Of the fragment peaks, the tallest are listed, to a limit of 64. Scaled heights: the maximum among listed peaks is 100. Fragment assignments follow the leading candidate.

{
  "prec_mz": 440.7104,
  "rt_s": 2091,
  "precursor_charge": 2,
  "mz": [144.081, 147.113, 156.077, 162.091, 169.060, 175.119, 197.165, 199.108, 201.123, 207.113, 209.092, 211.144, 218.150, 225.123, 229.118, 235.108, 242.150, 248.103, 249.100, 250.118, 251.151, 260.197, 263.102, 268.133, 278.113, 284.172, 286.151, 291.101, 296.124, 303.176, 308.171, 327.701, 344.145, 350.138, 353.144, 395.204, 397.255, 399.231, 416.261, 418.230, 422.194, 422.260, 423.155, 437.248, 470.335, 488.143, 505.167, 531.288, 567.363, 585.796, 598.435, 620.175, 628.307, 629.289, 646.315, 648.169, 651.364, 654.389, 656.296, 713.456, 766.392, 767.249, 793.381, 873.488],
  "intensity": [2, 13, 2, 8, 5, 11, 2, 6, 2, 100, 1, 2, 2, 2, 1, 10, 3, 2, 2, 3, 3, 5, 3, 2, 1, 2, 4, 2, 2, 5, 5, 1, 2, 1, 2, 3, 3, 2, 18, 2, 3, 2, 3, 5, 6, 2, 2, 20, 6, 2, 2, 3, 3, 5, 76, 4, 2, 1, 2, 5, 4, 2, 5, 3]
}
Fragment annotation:
  175.119 y(1) +R
  303.176 y(2) +Q
  416.261 y(3) +L
  531.288 y(4) +D
  646.315 y(5) +D
  793.381 y(6) +F
  235.108 b(2) +SF
  350.138 b(3) +D
  286.151 y(2)-NH3
  399.231 y(3)-NH3
  628.307 y(5)-H2O
  629.289 y(5)-NH3
  207.113 a(2)
  201.123 internal DL-CO
  229.118 internal DL
  242.150 internal LQ
  263.102 internal FD
  344.145 internal DDL
Candidates: {"SFDDLQR": 0.99}
Elemental formula: C37H57N11O14; Monoisotopic mass: 879.4086 Da; Intensity explained: 66%; Cleavages seen: 6 of 6; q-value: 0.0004; Protein: Platelet-derived growth factor subunit B (Pdgfb, P31240); Location: 40-46; Order not shown by the fragments: none

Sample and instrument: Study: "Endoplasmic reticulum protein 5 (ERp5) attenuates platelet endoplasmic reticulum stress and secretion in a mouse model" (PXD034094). Biological source: Mus musculus. Experimental condition: genotype: wild type; material: platelet releasate; treatment: thrombin 0.5 U/ml; time: 5 min; sex: male. Proteolysis: trypsin. Mass spectrometer: Q Exactive HF. Fragmentation method: HCD.